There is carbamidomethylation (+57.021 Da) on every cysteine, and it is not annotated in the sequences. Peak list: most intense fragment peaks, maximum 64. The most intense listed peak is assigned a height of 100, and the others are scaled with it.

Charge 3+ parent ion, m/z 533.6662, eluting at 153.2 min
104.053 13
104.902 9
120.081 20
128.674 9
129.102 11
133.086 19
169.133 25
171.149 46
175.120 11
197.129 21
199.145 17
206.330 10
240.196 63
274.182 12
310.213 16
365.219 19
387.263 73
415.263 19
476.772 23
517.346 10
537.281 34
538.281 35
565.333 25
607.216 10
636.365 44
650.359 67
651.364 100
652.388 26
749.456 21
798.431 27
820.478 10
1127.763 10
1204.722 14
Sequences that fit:
1. VVPVLTGLALASIFAK [0.90]
Modified residues: none
Formula: C77H131N17O19
Mass error: -2.5 ppm
Matched intensity: 28%
Bond coverage: 7 of 15
Neutral mass: 1597.977 Da
Order not shown by the fragments: P3-V4, L5-L8, S12-I13, F14-K16
Matched peaks:
imm F	120.081
y1-H2O	129.102
a2	171.149
b2	199.145
int PVL	310.213
y3	365.219
y5	565.333
y6	636.365
y7	749.456
y8	820.478
y12	1204.722

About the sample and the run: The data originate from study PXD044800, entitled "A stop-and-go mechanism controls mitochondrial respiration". The sample analysed here came from Saccharomyces cerevisiae. Mitochondria solubilised in digitonin for blue-native PAGE slices, or in Laemmli buffer for SDS-PAGE sections; in-gel tryptic digestion; nano-LC C18 reversed phase; Orbitrap Exploris 480, positive mode, data-dependent HCD MS/MS, label-free. Experimental condition: material: mitochondria. Enzyme: trypsin. The peptides were measured on Orbitrap Exploris 480.